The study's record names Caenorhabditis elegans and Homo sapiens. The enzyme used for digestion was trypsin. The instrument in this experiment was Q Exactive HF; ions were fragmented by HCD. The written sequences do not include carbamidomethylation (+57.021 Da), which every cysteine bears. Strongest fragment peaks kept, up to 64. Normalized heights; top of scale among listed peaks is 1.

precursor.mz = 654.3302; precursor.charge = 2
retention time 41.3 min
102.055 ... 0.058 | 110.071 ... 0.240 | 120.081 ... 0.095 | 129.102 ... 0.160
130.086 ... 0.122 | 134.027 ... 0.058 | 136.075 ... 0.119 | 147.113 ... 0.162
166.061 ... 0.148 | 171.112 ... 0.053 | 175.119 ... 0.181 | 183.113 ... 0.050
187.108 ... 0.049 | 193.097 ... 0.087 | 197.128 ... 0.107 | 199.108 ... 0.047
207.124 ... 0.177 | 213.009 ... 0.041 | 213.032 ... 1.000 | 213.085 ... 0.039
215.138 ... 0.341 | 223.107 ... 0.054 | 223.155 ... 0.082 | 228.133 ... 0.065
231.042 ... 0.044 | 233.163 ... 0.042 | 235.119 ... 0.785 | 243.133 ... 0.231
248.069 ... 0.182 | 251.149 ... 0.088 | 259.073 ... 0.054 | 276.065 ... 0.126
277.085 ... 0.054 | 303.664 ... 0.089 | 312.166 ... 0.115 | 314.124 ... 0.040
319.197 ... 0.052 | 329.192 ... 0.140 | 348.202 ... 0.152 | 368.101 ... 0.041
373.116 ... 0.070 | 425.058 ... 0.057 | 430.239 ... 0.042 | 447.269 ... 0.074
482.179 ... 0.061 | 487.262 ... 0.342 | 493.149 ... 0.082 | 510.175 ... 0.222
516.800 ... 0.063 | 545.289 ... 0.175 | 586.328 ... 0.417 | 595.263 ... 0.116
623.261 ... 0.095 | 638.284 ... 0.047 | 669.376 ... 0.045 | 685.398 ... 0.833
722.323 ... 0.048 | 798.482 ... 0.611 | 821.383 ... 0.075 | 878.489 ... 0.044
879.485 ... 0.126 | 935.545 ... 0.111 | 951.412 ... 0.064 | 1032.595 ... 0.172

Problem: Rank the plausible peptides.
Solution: {"DCPHIVVGTPGR": 0.99}

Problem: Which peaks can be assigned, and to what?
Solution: imm. H = 110.071; int. TP-CO = 171.112; y1+ = 175.119; int. TP = 199.108; int. PH-CO = 207.124; int. HI-CO = 223.155; int. PH = 235.119; a2+ = 248.069; int. HI = 251.149; b2+ = 276.065; y3-NH3+ = 312.166; y3+ = 329.192; int. PHI = 348.202; b3+ = 373.116; y4+ = 430.239; int. PHIV = 447.269; a4+ = 482.179; y5+ = 487.262; b4+ = 510.175; y10++ = 516.800; y6+ = 586.328; a5+ = 595.263; b5+ = 623.261; y7+ = 685.398; b6+ = 722.323; y8+ = 798.482; y9+ = 935.545; y10+ = 1032.595

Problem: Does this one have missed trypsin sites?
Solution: None were missed.

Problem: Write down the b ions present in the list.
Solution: b2, b3, b4, b5 and b6.